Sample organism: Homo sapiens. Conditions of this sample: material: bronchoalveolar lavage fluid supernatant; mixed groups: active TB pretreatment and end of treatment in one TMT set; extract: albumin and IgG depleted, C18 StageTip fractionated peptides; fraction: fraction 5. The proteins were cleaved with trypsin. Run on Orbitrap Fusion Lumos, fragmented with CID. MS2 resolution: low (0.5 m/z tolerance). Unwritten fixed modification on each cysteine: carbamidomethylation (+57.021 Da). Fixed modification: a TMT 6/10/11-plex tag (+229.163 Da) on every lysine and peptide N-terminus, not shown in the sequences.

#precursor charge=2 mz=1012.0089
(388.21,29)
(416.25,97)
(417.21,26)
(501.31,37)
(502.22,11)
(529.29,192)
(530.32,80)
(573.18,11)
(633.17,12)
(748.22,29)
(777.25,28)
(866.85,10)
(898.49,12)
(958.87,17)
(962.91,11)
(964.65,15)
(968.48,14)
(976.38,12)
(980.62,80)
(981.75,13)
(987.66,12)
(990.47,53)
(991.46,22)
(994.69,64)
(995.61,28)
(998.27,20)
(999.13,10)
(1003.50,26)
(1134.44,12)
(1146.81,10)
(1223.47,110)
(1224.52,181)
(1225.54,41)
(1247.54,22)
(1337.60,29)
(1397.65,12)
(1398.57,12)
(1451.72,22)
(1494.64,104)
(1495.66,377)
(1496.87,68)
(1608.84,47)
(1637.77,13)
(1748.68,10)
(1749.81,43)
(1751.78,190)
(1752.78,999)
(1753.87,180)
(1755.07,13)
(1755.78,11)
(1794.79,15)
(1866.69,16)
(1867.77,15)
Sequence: WIPPYQGYSESVDPR
Certainty: 0.90
PTMs: only the fixed ones
Molecular formula: C91[13C]4H136N21[15N]O27
Calculated monoisotopic mass: 2022.0050 Da
Matched intensity: 24%
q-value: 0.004
Protein: Lactoperoxidase (LPO, P22079)
Taxon: Homo sapiens
Precursor neutral mass: 2022.003 Da
Assignments:
b(2)+: 529.29
b(13)+: 1751.78
y(13)+: 1494.64
b(1)+: 416.25
b(2)+ 13C: 530.32
a(12)+: 1608.84
a(2)+: 501.31
y(13)++: 748.22
a(1)+: 388.21
b(1)+ 13C: 417.21